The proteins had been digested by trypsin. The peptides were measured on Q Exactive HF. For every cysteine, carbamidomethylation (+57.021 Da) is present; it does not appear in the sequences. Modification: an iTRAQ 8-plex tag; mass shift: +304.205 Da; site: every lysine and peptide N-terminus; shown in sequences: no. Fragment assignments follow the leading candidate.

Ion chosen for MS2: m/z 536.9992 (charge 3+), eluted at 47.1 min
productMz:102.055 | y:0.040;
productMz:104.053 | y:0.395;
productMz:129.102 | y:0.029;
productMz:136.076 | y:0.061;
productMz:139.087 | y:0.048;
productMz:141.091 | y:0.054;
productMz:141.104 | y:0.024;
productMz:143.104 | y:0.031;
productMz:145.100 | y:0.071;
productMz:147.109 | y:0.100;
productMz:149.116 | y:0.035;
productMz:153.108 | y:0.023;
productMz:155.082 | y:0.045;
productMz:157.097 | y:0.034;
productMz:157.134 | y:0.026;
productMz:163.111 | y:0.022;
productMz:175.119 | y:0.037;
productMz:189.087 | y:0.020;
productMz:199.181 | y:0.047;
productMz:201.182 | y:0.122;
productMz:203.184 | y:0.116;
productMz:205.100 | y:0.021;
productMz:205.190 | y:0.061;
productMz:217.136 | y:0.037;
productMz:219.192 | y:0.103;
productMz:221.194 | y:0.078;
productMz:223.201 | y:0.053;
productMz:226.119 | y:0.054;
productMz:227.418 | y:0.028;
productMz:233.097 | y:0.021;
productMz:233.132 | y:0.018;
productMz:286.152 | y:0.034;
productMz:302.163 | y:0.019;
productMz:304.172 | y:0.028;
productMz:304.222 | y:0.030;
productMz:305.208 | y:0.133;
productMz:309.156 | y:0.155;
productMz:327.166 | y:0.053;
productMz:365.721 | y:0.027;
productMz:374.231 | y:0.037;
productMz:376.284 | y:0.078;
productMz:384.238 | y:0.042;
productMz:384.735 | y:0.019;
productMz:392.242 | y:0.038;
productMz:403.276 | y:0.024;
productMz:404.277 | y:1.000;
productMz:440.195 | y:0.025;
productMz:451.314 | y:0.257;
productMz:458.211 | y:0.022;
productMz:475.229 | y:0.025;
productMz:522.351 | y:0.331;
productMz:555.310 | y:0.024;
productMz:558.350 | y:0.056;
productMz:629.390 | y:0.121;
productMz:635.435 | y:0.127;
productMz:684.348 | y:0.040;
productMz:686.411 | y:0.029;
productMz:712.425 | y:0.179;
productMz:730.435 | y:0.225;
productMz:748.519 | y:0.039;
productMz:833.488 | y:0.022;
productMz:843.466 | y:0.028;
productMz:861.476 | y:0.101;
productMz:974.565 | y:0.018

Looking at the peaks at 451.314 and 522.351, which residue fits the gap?
The gap amounts to 71.037; the matching residue is alanine (A) at residue mass 71.037.

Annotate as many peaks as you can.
{"b1": 404.277, "imm. M": 104.053, "y2": 522.351, "y1": 451.314, "b5": 730.435, "b5-H2O": 712.425, "whole tag": 305.208, "y3": 635.435, "b4": 629.390, "b6": 861.476, "a1": 376.284, "b3": 558.350, "PGA internal": 226.119, "PGAT internal": 327.166, "PG internal": 155.082, "y4": 748.519, "b6-H2O": 843.466, "b7": 974.565}

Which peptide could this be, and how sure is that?
VPGATMLLAK, confident, 99%

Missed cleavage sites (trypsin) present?
No.